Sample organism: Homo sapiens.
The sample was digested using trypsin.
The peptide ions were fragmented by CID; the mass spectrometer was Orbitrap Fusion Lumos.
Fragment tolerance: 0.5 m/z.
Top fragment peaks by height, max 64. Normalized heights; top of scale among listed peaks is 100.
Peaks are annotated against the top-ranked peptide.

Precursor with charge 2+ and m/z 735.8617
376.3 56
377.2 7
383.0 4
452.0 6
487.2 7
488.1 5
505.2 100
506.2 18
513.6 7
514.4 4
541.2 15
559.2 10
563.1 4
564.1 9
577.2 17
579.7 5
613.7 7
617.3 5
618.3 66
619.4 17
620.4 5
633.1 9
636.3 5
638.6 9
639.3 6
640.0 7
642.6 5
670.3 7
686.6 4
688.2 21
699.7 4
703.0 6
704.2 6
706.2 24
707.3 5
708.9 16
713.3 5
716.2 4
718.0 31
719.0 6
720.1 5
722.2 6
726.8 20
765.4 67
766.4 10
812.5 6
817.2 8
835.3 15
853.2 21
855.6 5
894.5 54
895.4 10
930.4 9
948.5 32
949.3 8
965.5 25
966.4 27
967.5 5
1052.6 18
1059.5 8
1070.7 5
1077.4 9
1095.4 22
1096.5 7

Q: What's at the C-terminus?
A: K = lysine.

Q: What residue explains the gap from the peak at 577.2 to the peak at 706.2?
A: The interval measures 129.0 and matches glutamate (E), residue mass 129.0.

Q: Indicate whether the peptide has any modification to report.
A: Yes. The peptide carries the following: a TMT 6/10/11-plex tag on K11.

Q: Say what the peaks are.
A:
376.3	y1
505.2	y2
618.3	y3
765.4	y4
894.5	y5
965.5	y6
1052.6	y7
506.2	b5
577.2	b6
706.2	b7
853.2	b8
966.4	b9
1095.4	b10
487.2	y2-18
559.2	b6-18
688.2	b7-18
835.3	b8-18
1077.4	b10-18
948.5	y6-17 or b9-18
726.8	precursor-18(2+)
377.2	y1 13C
619.4	y3 13C
707.3	b7 13C
766.4	y4 13C
895.4	y5 13C
967.5	b9 13C
1096.5	b10 13C

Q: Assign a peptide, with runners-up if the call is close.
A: EDSSSAEFLEK[TMT6plex]
Estimated confidence: near certain, 99%
Close rivals: -

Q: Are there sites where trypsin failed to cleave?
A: None.

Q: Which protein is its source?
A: Sorting nexin-1 (SNX1, Q13596), residues 227 to 237.

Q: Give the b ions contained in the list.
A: b5, b6, b7, b8, b9 and b10.